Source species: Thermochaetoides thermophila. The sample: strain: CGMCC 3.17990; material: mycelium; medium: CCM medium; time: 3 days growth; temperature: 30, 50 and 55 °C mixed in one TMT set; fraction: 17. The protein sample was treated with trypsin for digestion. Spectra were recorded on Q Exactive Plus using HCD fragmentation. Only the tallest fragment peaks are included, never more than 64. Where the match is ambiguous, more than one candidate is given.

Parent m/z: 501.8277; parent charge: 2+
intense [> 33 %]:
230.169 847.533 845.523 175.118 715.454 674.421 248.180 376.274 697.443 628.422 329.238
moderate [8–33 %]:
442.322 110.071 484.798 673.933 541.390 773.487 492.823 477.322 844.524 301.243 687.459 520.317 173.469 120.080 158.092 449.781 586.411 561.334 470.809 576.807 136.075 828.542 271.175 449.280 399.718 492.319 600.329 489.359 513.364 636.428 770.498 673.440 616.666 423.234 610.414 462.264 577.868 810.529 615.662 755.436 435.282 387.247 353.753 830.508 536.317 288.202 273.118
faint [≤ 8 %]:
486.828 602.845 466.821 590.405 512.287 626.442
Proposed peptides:
* [+229.1629]-VIVSSLR - 0.85
* [+229.1629]-VLVSSIR - 0.10
Leucine and isoleucine cannot be told apart here.
Modified residues: a TMT 6/10/11-plex tag on the N-terminus | Monoisotopic mass: 1001.6436 Da | Precursor mass error: -2.8 ppm | Share of listed intensity explained: 44%
Matched peaks under the best match:
ion	m/z
y1-NH3	158.092
y1	175.118
tag ion	230.169
y2-NH3	271.175
y2	288.202
a1	301.243
b1	329.238
b2	442.322
y4	462.264
prec-H2O^2+	492.823
b3	541.390
y5	561.334
b4-H2O	610.414
b4	628.422
y6	674.421
a5	687.459
b5-H2O	697.443
b5	715.454
b6-H2O	810.529
b6	828.542